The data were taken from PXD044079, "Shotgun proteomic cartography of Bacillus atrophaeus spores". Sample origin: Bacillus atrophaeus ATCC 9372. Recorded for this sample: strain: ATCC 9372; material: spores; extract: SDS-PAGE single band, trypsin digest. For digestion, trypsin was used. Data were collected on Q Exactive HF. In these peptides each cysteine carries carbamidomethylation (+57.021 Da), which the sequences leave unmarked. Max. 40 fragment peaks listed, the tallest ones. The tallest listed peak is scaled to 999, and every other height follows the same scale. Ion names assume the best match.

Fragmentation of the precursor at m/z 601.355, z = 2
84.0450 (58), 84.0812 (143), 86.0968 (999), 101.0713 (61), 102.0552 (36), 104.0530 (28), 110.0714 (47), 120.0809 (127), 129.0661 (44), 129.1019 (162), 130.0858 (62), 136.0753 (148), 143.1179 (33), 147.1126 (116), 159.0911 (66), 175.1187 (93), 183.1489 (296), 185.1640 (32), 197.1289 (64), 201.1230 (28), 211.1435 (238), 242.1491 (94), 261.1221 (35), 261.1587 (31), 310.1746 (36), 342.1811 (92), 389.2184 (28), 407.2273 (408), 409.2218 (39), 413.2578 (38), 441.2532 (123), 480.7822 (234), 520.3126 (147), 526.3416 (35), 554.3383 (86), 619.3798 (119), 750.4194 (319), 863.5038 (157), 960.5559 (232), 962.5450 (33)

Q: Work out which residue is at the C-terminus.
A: Lysine, K.

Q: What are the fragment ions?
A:
| m/z | ion |
|---|---|
| 84.0812 | imm. K-NH3 |
| 86.0968 | imm. L/I |
| 101.0713 | a2 |
| 104.0530 | imm. M |
| 129.0661 | b2 |
| 129.1019 | y1-H2O |
| 130.0858 | y1-NH3 |
| 136.0753 | imm. Y |
| 147.1126 | y1 |
| 183.1489 | int. LP-CO |
| 211.1435 | int. LP |
| 242.1491 | b3 |
| 261.1221 | int. PY |
| 310.1746 | y2 |
| 342.1811 | int. PLM |
| 389.2184 | y3-H2O |
| 407.2273 | y3 |
| 441.2532 | int. PLMV |
| 480.7822 | y8²⁺ |
| 520.3126 | y4 |
| 554.3383 | int. PLMVL |
| 619.3798 | y5 |
| 750.4194 | y6 |
| 863.5038 | y7 |
| 960.5559 | y8 |

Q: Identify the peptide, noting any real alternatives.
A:
  GALPLMVLPYK	very high, 99%

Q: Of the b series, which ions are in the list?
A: b2 and b3.